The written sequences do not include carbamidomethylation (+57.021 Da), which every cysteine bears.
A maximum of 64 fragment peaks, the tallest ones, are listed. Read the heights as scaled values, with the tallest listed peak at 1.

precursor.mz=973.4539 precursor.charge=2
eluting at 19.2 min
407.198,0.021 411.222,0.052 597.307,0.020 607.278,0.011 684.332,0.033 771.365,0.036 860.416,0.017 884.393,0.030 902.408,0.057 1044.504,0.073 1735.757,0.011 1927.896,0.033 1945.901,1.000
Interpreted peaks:
407.198	y3 +EMK
607.278	y5 +AE
860.416	y8 +GPV
1044.504	y10 +PS
1735.757	y16
411.222	b4
597.307	b5 +W
684.332	b6 +S
771.365	b7 +S
902.408	b8 +M
884.393	b8-18
1945.901	precursor
Match: PIAEWSSMPSGPVAEEMK, 99%
Mods: none
Chemical formula: C85H132N20O28S2
Monoisotopic mass: 1944.8961 Da
Precursor error: -1.5 ppm
Explained intensity: 98%
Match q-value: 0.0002
Source protein: Redoxin domain protein (Amuc_0378, B2UNA5)
Location: 79-96
Precursor neutral mass: 1944.893 Da
Order not fixed by the main ion series: P1-I2, A3-E4, P9-S10, G11-V13, A14-E15, E16-K18

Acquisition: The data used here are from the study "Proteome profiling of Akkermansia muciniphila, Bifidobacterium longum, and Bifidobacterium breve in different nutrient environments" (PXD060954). The biological source of the sample is Akkermansia muciniphila ATCC BAA-835. Sample details: strain: ATCC BAA-835; treatment: monoculture; medium: BHI base medium; material: cell pellet; time: 24 h. Digestion: trypsin. Measurements were performed with timsTOF Pro as the instrument.